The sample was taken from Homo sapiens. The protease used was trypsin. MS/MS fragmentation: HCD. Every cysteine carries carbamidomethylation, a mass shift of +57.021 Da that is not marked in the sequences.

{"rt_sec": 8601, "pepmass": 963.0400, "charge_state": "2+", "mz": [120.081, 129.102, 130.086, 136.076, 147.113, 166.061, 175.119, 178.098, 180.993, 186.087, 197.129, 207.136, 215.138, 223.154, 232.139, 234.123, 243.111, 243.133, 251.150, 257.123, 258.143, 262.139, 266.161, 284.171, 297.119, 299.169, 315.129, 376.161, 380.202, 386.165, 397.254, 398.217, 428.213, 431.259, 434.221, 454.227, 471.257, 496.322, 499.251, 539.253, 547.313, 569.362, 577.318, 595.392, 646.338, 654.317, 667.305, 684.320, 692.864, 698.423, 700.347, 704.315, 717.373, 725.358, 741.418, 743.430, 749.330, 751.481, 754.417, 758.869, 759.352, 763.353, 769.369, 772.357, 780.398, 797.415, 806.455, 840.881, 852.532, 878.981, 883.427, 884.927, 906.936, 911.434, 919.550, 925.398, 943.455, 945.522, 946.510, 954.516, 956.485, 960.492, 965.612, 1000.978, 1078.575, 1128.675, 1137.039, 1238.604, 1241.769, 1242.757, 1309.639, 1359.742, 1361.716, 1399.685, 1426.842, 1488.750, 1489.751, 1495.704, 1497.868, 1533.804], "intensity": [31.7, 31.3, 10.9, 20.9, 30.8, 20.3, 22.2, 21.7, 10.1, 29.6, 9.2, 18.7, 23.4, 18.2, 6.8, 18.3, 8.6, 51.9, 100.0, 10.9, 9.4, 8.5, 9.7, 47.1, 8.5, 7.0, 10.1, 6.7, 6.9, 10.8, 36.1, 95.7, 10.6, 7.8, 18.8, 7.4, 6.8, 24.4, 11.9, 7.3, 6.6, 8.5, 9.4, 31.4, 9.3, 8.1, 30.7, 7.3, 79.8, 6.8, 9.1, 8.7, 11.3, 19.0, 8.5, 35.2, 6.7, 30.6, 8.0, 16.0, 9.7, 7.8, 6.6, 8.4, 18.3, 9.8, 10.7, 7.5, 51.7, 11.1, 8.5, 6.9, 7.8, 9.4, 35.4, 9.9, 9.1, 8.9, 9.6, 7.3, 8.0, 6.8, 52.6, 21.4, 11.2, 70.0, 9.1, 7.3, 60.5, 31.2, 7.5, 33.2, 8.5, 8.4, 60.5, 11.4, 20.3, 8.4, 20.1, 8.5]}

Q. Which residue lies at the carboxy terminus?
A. Lysine [K].

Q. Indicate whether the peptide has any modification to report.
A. No reportable modification.

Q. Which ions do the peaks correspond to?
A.
y1 +K: 147.113
y2 +H: 284.171
y3 +L: 397.254
y4 +V: 496.322
y5 +V: 595.392
y7 +GV: 751.481
y8 +T: 852.532
y9 +L: 965.612
y10 +Y: 1128.675
y11 +L: 1241.769
y13 +GQ: 1426.842
y14 +A: 1497.868
y15²⁺ +N: 806.455
b2 +IE: 243.133
b4 +AN: 428.213
b5 +A: 499.251
b8 +GQL: 797.415
y1-H2O: 129.102
y1-NH3: 130.086
y2-H2O: 266.161
b7-NH3: 667.305
b9-NH3: 943.455
a2: 215.138
a5: 471.257
internal NAG: 243.111
internal ANA: 257.123
internal TGV: 258.143
internal EAN-H2O: 297.119
internal GQL: 299.169
internal EAN: 315.129
internal EANA: 386.165
Imm-Y: 136.076

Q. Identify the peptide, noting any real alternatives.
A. IEANAGQLYLTGVVVLHK, 99%

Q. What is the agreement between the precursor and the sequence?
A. Calculated m/z 963.0464 implies an error of -6.6 ppm.